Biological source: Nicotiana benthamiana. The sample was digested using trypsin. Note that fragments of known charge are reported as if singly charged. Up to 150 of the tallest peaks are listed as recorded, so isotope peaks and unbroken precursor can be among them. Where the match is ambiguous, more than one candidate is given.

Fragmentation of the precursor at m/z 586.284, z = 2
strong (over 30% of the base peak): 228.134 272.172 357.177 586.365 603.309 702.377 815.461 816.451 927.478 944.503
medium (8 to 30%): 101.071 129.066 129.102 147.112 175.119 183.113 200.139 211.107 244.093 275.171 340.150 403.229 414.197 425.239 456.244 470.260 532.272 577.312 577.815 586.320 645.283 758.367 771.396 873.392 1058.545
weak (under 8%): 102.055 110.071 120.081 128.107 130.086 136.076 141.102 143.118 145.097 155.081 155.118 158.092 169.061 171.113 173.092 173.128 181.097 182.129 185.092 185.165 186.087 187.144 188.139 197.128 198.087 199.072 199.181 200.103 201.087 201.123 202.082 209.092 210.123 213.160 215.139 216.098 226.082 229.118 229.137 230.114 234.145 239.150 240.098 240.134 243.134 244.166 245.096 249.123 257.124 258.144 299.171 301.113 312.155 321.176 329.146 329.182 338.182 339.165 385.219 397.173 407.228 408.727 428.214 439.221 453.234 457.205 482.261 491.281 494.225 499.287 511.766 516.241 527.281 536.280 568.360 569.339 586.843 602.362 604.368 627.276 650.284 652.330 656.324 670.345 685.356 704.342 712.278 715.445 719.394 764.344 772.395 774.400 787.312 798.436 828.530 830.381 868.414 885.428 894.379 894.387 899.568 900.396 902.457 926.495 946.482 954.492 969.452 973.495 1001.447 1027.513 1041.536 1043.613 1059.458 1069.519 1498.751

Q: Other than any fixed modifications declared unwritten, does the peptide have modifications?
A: Nope.

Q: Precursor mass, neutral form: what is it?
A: Subtract 1.00728 from the m/z and multiply the result by 2: 1170.553 Da.

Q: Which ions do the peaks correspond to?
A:
Imm-Q: 101.071
Imm-E: 102.055
a2: 143.118
y1-NH3: 158.092
b2: 171.113
y1: 175.119
y2: 272.172
b3: 299.171
b4-NH3: 397.173
b4: 414.197
a5: 499.287
y4: 516.241
b5: 527.281
y5-H2O: 627.276
y5: 645.283
b6: 656.324
y6: 758.367
y7: 873.392
b8: 900.396
y8: 1001.447

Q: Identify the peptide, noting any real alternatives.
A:
- IGQDLEEDPR: confident

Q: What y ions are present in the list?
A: y1, y2, y4, y5, y6, y7 and y8.

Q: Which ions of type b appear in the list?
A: b2, b3, b4, b5, b6 and b8.